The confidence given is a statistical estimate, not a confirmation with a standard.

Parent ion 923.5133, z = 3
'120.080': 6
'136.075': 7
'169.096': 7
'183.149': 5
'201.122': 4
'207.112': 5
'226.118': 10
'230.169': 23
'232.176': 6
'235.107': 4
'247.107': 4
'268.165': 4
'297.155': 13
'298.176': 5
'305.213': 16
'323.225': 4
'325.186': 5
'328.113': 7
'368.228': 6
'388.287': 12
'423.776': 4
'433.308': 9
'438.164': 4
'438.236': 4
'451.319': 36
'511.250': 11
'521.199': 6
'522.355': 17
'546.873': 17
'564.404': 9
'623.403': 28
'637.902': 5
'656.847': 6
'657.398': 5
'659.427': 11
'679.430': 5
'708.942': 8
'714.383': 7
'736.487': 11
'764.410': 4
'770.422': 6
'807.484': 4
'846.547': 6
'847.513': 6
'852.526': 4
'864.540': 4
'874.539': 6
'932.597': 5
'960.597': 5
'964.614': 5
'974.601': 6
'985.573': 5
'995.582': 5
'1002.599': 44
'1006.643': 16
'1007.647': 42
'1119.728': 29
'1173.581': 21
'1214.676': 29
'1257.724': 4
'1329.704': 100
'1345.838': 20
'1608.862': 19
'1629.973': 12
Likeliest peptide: [TMTpro]-RNVTVQPDDPISFMQLTAK[TMTpro]
Estimated probability: 99%
Alternative assignments: n/a
Molecular formula: C110[13C]14H204N28[15N]4O36S | Monoisotopic mass: 2767.5188 Da | Error: -0.3 ppm | Intensity explained: 54% | Protein match: Coatomer subunit beta (Copb1, Q9JIF7) | Location: 661-679 | Protein's organism: Mus musculus
Peak assignments: [(451.319, "y1"), (522.355, "y2"), (623.403, "y3"), (736.487, "y4"), (864.540, "y5"), (995.582, "y6"), (874.539, "b5"), (1002.599, "b6"), (1214.676, "b8"), (1329.704, "b9"), (770.422, "b11^2"), (433.308, "y1-H2O"), (847.513, "y5-NH3"), (657.398, "b3-NH3"), (985.573, "b6-NH3"), (656.847, "b9-NH3^2"), (1608.862, "b12-H2O"), (846.547, "a5"), (974.601, "a6"), (201.122, "int. VT"), (207.112, "int. SF-CO"), (226.118, "int. QP"), (235.107, "int. SF"), (298.176, "int. PIS"), (325.186, "int. VQP"), (328.113, "int. PDD"), (120.080, "Imm-F"), (305.213, "tag ion")]

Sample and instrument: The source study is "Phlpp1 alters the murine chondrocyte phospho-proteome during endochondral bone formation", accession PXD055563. Sample organism: Mus musculus. The digesting enzyme was trypsin. The spectra were recorded on Orbitrap Fusion Lumos.